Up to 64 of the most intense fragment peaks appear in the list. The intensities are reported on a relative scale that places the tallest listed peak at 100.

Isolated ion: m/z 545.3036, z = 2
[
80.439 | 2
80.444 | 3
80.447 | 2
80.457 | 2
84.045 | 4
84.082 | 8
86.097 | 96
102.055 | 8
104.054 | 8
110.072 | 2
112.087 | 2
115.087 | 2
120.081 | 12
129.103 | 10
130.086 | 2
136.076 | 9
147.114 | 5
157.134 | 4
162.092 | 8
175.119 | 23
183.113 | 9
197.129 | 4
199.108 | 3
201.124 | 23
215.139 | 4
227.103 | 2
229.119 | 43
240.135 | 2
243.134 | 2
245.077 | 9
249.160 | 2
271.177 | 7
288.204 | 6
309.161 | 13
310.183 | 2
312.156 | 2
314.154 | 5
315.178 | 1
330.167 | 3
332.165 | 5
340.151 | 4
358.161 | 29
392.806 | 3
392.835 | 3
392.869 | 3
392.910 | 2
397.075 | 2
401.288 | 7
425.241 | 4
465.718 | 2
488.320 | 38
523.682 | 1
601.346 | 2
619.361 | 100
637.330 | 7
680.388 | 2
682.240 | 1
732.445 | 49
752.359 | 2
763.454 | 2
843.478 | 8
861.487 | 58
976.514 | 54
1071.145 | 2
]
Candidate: LDEIMSILR (prob. 99%)
Mods: none; Elemental formula: C47H84N12O15S; Theoretical neutral mass: 1088.5900 Da; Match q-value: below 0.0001; Source protein: MBL fold metallo-hydrolase (FUT82_04235, A0A0B7GTR1); Residues: 254-262; Order not fixed by the main ion series: none
Annotation: imm E-H2O (84.05), imm L/I (86.10), imm E (102.06), imm M (104.05), imm R-NH3 (112.09), y1 (175.12), a2 (201.12), internal EI-CO (215.14), b2 (229.12), internal EI (243.13), internal DE (245.08), y2-NH3 (271.18), y2 (288.20), y5^2 (310.18), internal IMS-H2O (314.15), a3 (330.17), internal IMS (332.17), b3-H2O (340.15), b3 (358.16), y3 (401.29), y4 (488.32), y5-H2O (601.35), y5 (619.36), y6 (732.45), y7-H2O (843.48), y7 (861.49), y8 (976.51)

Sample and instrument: Sample details: organism: Treponema phagedenis; material: cell pellet. Peptides were generated by digestion with trypsin. Note that the instrument was Q Exactive.